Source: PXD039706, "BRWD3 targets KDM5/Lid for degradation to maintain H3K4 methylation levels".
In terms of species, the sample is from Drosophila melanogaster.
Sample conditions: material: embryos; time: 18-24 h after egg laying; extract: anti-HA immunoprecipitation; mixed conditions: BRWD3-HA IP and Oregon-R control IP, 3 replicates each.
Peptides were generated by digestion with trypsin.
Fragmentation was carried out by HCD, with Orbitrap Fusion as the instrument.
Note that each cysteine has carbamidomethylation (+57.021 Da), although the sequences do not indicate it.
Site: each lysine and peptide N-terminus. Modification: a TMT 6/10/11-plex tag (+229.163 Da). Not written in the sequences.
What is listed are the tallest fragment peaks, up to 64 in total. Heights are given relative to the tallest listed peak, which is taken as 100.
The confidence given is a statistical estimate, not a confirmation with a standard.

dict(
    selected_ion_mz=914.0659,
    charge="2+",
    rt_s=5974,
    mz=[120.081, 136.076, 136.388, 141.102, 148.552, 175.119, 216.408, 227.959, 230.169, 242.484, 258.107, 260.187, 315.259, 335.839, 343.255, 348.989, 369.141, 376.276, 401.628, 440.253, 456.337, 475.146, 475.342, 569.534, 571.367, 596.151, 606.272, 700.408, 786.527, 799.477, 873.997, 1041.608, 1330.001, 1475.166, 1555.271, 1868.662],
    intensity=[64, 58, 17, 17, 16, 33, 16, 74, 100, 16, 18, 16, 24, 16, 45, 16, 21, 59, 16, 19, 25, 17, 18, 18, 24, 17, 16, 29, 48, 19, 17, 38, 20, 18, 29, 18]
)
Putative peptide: IIDEVLEPLTVK (99%)
Modified residues: only the fixed ones; Theoretical neutral mass: 1826.1170 Da; Explained intensity: 42%; From protein: Fasciclin-1 (Fas1, P10674); Protein positions: 139-150; Protein's organism: Drosophila melanogaster; Cleavage: one end was not made by the enzyme; Residues whose order the peaks leave open: L6-E7, P8-T10
Peak assignments: cleaved tag at 230.169, a1 at 315.259, b1 at 343.255, y1 at 376.276, b2 at 456.337, y2 at 475.342, b3 at 571.367, b4 at 700.408, y5 at 786.527, b5 at 799.477, b7 at 1041.608